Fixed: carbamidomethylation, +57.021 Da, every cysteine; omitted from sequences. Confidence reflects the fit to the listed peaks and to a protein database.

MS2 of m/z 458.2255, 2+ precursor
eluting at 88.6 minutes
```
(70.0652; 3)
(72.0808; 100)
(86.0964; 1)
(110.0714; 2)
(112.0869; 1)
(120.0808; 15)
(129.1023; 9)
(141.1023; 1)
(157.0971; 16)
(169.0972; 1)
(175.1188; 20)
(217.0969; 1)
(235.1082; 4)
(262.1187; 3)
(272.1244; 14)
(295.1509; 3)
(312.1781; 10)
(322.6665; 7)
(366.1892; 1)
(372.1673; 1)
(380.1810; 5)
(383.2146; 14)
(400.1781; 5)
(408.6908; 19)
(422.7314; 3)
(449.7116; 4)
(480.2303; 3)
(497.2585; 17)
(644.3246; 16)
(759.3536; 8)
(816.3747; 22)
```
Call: VGDFNAHR
Confidence: 99%
Modifications: none
Calculated monoisotopic mass: 914.4359 Da
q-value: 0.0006
Precursor neutral mass: 914.436 Da
Order taken from the database: none
Assignments:
72.0808  V immonium
110.0714  H immonium
112.0869  R-NH3 immonium
120.0808  F immonium
129.1023  a2
157.0971  b2
175.1188  y1
262.1187  int FN
272.1244  b3
295.1509  y2-NH3
312.1781  y2
322.6665  y5^2+
366.1892  y3-NH3
380.1810  y6^2+
383.2146  y3
400.1781  y7-NH3^2+
408.6908  y7^2+
449.7116  prec-NH3^2+
480.2303  y4-NH3
497.2585  y4
644.3246  y5
759.3536  y6
816.3747  y7

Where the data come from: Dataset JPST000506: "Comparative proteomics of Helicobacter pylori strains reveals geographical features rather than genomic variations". Experimental condition: organism: Helicobacter pylori. Peptides were produced with trypsin as the protease.